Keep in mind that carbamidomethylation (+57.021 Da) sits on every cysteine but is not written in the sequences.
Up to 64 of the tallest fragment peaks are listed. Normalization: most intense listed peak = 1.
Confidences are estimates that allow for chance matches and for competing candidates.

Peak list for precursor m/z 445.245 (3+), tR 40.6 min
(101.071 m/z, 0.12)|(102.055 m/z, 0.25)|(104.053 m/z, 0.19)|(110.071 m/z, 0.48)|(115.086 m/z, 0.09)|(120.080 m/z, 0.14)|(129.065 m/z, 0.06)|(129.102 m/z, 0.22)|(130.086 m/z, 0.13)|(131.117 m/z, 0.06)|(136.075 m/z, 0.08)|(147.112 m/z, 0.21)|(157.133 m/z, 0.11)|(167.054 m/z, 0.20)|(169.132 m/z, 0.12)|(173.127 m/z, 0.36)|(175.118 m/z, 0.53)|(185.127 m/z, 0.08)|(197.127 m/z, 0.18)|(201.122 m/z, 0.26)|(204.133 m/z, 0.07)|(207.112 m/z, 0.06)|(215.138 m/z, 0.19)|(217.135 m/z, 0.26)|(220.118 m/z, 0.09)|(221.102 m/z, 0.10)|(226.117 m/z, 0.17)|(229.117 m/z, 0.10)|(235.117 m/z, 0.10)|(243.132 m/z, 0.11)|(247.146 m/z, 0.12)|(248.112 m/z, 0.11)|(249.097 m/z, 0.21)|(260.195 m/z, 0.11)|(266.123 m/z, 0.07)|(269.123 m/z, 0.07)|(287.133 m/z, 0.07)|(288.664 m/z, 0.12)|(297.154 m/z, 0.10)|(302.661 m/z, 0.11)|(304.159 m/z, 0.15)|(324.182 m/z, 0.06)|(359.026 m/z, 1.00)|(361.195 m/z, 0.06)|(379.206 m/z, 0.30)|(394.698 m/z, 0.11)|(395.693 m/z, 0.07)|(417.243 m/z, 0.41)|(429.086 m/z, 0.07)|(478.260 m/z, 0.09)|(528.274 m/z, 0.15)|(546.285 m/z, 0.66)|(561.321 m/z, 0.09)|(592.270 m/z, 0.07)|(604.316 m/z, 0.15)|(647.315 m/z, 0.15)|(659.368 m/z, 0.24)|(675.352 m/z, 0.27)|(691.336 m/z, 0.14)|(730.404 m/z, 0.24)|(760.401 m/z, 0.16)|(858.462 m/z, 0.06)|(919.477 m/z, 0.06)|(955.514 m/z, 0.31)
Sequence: LQHPQALEIER (confidence 99%)
Mods: none | Calculated monoisotopic mass: 1332.7150 Da | Bond coverage: 8 of 10 | Protein: Envoplakin-like (LOC115575925, A0A671U1Y1) | Residues: 86-96 | Measured neutral mass: 1332.713 Da | Order not fixed by the main ion series: L1-H3
Assignments: 546.29 (y4); 175.12 (y1); 110.07 (imm(H)); 417.24 (y3); 955.51 (y8); 379.21 (b3); 675.35 (b6); 102.06 (imm(E)); 730.40 (y6); 659.37 (y5); 528.27 (y4-H2O); 604.32 (b5); 304.16 (y2); 101.07 (imm(Q)); 302.66 (b5^2+); 297.15 (internal PQA); 478.26 (y8^2+); 287.13 (y2-NH3); 361.20 (b3-H2O); 858.46 (y7)

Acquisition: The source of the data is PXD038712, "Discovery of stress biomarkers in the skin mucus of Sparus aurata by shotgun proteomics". Organism(s): Sparus aurata. Experimental condition: material: skin mucus; treatment: hypoxia. The protease used was trypsin. Mass spectrometer: Q Exactive.